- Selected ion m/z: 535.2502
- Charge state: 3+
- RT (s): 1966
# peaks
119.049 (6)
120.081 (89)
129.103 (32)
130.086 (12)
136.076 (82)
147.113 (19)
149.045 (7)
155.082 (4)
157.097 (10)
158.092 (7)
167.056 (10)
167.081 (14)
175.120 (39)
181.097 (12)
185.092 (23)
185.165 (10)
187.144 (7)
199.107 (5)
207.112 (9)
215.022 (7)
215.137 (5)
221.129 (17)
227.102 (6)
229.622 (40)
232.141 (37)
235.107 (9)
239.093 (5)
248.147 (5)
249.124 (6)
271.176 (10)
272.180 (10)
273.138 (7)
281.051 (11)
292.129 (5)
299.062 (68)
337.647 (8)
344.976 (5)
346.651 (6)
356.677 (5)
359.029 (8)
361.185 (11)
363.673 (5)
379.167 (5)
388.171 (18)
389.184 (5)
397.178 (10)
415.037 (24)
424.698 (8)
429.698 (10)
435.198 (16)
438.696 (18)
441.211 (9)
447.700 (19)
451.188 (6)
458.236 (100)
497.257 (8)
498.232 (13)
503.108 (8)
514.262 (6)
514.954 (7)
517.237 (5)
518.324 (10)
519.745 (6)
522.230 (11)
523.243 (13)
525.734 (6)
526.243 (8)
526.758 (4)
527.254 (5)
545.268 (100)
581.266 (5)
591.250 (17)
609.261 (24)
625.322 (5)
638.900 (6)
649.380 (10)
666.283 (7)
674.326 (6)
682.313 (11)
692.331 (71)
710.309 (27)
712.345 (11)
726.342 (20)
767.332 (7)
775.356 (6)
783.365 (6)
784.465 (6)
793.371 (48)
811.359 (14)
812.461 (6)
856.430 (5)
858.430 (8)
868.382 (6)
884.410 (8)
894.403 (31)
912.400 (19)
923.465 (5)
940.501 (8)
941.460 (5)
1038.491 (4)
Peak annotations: 120.081 is F immonium, 136.076 is Y immonium, 157.097 is internal-SP-CO, 158.092 is y1-NH3, 167.081 is internal-SP-H2O, 175.120 is y1, 181.097 is y3++, 185.092 is internal-SP, 199.107 is internal-PE-CO, 207.112 is internal-FS-CO, 221.129 is internal-TF-CO, 227.102 is internal-PE, 229.622 is y4++, 232.141 is y2, 235.107 is internal-FS, 249.124 is internal-TF, 273.138 is y5++, 346.651 is b6-H2O++, 361.185 is y3, 397.178 is b7-H2O++, 435.198 is b3, 441.211 is y4-NH3, 447.700 is b8-H2O++, 458.236 is y4, 522.230 is b4, 527.254 is y5-H2O, 545.268 is y5, 581.266 is a5, 591.250 is b5-H2O, 609.261 is b5, 674.326 is y6-H2O, 682.313 is a6, 692.331 is y6, 710.309 is b6, 783.365 is a7, 811.359 is b7, 884.410 is a8, 894.403 is b8-H2O, 912.400 is b8
Possible peptides:
- RYDSSTTTFSPEGR | 0.99
Mods: none; Chemical formula: C67H102N20O26; Calculated mass: 1602.7274 Da; Error: +0.8 ppm; Intensity explained: 60%; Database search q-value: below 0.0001; Protein match: Proteasome subunit alpha type (Esi_0056_0116, D8LQ20); Organism: Ectocarpus siliculosus; Order not fixed by the main ion series: R1-D3

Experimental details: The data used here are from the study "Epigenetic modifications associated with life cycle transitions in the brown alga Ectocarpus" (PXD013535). Sample source (organism): Ectocarpus siliculosus. Conditions of this sample: strain: Ec32; material: histones from isolated nuclei; extract: acid-extracted histones, SDS-PAGE gel band, protease digest. Digested with trypsin. Measured on Q Exactive HF-X (HCD).